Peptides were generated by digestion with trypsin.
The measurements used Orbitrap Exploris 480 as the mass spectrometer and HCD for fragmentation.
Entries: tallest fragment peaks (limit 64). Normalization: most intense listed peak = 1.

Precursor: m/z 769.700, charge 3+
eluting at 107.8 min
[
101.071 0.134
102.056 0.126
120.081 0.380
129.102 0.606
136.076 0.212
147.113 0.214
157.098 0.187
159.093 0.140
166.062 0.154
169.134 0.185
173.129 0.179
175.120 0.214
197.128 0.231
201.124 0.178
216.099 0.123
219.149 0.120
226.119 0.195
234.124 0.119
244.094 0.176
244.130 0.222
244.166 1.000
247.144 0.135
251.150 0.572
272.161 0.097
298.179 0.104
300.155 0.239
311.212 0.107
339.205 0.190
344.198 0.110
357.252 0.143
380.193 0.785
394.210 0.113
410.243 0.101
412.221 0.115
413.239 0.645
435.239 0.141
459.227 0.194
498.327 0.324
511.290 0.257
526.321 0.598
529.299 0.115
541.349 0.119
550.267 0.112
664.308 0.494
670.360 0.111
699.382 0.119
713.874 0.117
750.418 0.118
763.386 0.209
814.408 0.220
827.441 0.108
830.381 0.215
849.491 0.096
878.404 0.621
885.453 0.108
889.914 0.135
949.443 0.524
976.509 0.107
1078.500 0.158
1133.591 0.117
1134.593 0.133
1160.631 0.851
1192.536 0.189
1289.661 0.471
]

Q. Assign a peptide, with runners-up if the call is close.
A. GVSIATPVFDGANEADVNDM(ox)LR 99%

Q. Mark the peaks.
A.
y1 175.12
y3 435.24
y4 550.27
y5 664.31
y6 763.39
y7 878.40
y8 949.44
y9 1078.50
y10 1192.54
y16^2 889.91
b2 157.10
b3 244.13
b6 529.30
y6-CH4SO 699.38
y7-CH4SO 814.41
b3-H2O 226.12
b4-H2O 339.21
b5-H2O 410.24
b6-H2O 511.29
a2 129.10
internal DGA 244.09
internal SIA 272.16
internal TPV 298.18
internal PVF 344.20
internal PVFD 459.23
imm E 102.06
imm F 120.08

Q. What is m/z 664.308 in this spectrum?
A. The ion at m/z 664.308 is y5, corresponding to the last 5 residues (NDMLR), charge 1+.

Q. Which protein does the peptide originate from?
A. DNA-directed RNA polymerase subunit beta (rpoB, Q1MIE9, Rhizobium johnstonii), residues 1201 to 1222 (shared; other genes: 1).